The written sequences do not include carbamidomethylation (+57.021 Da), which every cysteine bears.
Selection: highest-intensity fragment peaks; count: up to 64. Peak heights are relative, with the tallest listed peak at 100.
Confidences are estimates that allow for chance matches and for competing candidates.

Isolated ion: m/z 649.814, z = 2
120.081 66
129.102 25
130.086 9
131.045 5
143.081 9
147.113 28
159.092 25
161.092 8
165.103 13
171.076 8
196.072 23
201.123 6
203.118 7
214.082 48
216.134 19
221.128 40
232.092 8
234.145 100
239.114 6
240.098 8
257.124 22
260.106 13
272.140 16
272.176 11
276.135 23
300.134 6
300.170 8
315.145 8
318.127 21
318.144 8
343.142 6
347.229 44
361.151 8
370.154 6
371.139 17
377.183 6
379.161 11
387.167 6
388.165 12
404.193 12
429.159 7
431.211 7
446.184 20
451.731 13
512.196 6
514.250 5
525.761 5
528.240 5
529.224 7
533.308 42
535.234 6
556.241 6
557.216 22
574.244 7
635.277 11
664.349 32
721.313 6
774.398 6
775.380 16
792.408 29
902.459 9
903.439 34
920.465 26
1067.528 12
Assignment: (+43.01)-STFQQMWISK
Conf.: 0.99
Cleavages seen: 9 of 9
Fragment annotation:
| m/z | ion |
|---|---|
| 147.113 | y1 |
| 234.145 | y2 |
| 347.229 | y3 |
| 533.308 | y4 |
| 664.349 | y5 |
| 792.408 | y6 |
| 920.465 | y7 |
| 1067.528 | y8 |
| 131.045 | b1 |
| 232.092 | b2 |
| 379.161 | b3 |
| 635.277 | b5 |
| 129.102 | y1-H2O |
| 130.086 | y1-NH3 |
| 216.134 | y2-H2O |
| 774.398 | y6-H2O |
| 775.380 | y6-NH3 |
| 902.459 | y7-H2O |
| 903.439 | y7-NH3 |
| 451.731 | y7-H2O^2 |
| 525.761 | y8-NH3^2 |
| 214.082 | b2-H2O |
| 361.151 | b3-H2O |
| 201.123 | IS internal |
| 257.124 | QQ internal |
| 260.106 | QM internal |
| 272.176 | WI-CO internal |
| 276.135 | FQ internal |
| 300.170 | WI internal |
| 318.127 | MW internal |
| 377.183 | TFQ internal |
| 388.165 | QQM internal |
| 404.193 | FQQ internal |
| 431.211 | MWI internal |
| 446.184 | QMW internal |
| 535.234 | FQQM internal |
| 574.244 | QQMW internal |
| 120.081 | immonium F |
| 159.092 | immonium W |

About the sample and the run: Origin (species): Homo sapiens. Conditions of this sample: clinical group: histologically normal; time: adult; material: monocytes; extract: basic reversed-phase peptide fractionation; method: basic reversed-phase fractionation, LTQ Orbitrap Elite; fraction: 20. Which fragmentation method? HCD.